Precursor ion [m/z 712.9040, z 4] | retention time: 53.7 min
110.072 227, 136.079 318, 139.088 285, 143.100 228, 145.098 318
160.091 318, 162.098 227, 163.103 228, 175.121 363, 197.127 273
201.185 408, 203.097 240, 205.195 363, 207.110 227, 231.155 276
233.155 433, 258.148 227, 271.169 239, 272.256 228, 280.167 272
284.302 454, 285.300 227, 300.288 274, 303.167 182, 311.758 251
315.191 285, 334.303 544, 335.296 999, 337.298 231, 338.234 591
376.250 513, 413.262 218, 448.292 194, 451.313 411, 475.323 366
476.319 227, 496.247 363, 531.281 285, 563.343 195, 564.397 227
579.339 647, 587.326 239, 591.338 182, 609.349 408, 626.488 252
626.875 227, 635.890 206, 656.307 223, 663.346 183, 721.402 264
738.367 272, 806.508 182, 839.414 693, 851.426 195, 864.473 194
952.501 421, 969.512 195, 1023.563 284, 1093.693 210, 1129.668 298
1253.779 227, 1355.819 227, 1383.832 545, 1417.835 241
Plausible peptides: {"(itraq8)-AK(itraq8)DFSLILDDVAITELSFSR": "very strong"}
Modifications: an iTRAQ 8-plex tag on the N-terminus and an iTRAQ 8-plex tag on K2
Chemical formula: C115[13C]14H210N30[15N]2O39
Calculated mass: 2847.5843 Da
Error: +0.9 ppm
Matched intensity: 23%
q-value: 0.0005
Taxon: Felis catus
Precursor neutral mass: 2847.587 Da
Labelled peaks: 175.12 (y1), 376.25 (b1), 496.25 (y4), 579.34 (b5^2), 626.88 (b6-18^2), 635.89 (b6^2), 738.37 (y6), 839.41 (y7), 952.50 (y8), 1023.56 (y9), 1383.83 (b7)

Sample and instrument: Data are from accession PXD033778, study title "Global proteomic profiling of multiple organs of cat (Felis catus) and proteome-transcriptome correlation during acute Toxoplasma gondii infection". Derived from Felis catus. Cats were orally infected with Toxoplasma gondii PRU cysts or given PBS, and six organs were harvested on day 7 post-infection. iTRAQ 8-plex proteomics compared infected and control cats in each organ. Recorded for this sample: time: 7 days post-infection. Enzyme: trypsin. The instrument in this experiment was TripleTOF 5600.